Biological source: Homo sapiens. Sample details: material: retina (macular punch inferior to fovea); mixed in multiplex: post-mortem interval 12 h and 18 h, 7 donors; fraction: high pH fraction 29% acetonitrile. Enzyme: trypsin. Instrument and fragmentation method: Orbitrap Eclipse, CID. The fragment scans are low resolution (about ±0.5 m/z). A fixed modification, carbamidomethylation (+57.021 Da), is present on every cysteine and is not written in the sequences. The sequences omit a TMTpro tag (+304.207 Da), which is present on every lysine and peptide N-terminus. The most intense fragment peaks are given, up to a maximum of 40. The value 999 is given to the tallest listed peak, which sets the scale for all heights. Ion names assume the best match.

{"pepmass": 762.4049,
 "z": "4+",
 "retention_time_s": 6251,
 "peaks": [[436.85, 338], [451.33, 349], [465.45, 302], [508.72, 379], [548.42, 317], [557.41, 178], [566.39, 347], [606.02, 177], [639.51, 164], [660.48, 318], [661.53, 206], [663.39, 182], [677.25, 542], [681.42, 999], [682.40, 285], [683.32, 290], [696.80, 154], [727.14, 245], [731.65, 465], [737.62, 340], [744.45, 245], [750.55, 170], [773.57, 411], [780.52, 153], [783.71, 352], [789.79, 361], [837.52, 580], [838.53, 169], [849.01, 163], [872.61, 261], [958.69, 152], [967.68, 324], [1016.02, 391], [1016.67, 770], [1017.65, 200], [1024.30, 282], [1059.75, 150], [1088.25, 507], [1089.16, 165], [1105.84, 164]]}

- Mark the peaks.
  451.33 y1+ +K | 566.39 y2+ +D | 681.42 y3+ +D | 780.52 y4+ +V | 837.52 y5+ +G | 1016.02 y15++ | 1059.75 y16++ +S | 1088.25 y17++ +G | 660.48 b3+ +LEL | 773.57 b4+ +L | 872.61 b5+ +V | 1016.67 b7+ +GS | 1024.30 b16++ | 1105.84 b17++ +Y | 663.39 y3-H2O+ | 557.41 y7++ or b8++ | 958.69 b15-H2O++ or y14-H2O++ | 967.68 y14++ or b15++ | 682.40 y3+ M+1 | 838.53 y5+ M+1 | 1017.65 b7+ M+1

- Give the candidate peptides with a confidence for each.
  LELLVGSPASCMELELYGVDDK [99%]

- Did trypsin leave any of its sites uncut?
  Zero.

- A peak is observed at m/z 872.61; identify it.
  m/z 872.61 represents b5+, namely the first 5 residues (LELLV), charge 1+.

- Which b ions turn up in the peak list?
  b3, b4, b5, b7, b16 and b17.